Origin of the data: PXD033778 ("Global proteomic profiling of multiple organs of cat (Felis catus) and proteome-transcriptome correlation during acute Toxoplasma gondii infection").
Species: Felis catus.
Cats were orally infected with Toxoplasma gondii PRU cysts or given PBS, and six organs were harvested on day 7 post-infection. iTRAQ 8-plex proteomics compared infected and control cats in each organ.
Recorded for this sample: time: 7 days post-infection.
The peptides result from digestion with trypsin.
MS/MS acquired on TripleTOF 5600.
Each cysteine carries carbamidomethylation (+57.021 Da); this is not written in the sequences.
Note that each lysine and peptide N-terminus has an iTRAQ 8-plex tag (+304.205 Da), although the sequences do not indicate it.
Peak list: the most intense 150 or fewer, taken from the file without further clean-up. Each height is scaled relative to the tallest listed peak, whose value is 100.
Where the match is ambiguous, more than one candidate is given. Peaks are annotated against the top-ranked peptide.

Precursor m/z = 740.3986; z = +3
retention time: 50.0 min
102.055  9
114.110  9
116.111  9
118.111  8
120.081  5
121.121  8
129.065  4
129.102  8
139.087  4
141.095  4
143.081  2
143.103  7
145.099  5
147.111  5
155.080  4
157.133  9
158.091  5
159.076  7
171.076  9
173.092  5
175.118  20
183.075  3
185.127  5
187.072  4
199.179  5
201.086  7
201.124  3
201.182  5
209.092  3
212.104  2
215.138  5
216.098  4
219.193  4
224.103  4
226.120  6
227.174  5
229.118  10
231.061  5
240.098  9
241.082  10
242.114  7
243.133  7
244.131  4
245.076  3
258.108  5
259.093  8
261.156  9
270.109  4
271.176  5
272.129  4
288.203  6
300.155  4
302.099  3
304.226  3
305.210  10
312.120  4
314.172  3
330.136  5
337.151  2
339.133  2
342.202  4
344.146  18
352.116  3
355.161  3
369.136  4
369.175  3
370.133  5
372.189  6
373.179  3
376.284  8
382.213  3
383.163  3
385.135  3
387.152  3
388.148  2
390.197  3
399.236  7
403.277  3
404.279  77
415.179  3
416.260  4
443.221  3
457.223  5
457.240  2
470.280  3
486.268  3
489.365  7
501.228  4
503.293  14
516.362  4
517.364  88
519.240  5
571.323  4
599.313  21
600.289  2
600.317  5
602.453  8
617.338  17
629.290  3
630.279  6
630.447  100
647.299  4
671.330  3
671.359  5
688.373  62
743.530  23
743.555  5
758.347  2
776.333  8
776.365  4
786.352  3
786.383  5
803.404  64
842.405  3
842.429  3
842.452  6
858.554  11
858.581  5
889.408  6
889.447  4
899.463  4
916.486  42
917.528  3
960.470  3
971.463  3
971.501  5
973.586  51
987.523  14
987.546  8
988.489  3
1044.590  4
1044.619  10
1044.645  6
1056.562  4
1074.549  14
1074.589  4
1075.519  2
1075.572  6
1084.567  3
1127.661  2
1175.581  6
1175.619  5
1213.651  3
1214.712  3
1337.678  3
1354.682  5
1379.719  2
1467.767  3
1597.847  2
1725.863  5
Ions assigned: 175.118 is y1+; 288.203 is y2+; 416.260 is y3+; 503.293 is y4+; 617.338 is y5+; 688.373 is y6+; 803.404 is y7+; 916.486 is y8+; 987.523 is y9+; 1074.549 is y10+; 404.279 is b1+; 517.364 is b2+; 630.447 is b3+; 743.530 is b4+; 858.554 is b5+; 973.586 is b6+; 1044.619 is b7+; 158.091 is y1-NH3+; 271.176 is y2-NH3+; 399.236 is y3-NH3+; 486.268 is y4-NH3+; 786.383 is y7-NH3+; 899.463 is y8-NH3+; 1127.661 is b8-H2O+; 376.284 is a1+; 489.365 is a2+; 602.453 is a3+; 155.080 is int AT-H2O; 157.133 is int AL-CO; 159.076 is int SA; 173.092 is int AT; 185.127 is int AL; 187.072 is int DA; 199.179 is int LI-CO; 201.124 is int LD-CO; 216.098 is int SQ; 227.174 is int LI; 229.118 is int LD; 231.061 is int DD; 300.155 is int ALD; 302.099 is int DDA; 342.202 is int ILD; 344.146 is int LDD; 388.148 is int DANS; 415.179 is int LDDA; 443.221 is int NSQL; 305.210 is cleaved tag; 114.110 is tag reporter; 116.111 is tag reporter; 118.111 is tag reporter; 121.121 is tag reporter
Best match: VLILDDATSALDANSQLR - 90%
PTMs: only the fixed ones | Cleavages seen: 17 of 17 | From protein: Antigen peptide transporter 1 (TAP1, M3WC96) | Protein positions: 663-680 | Organism: Felis catus | Neutral mass: 2218.174 Da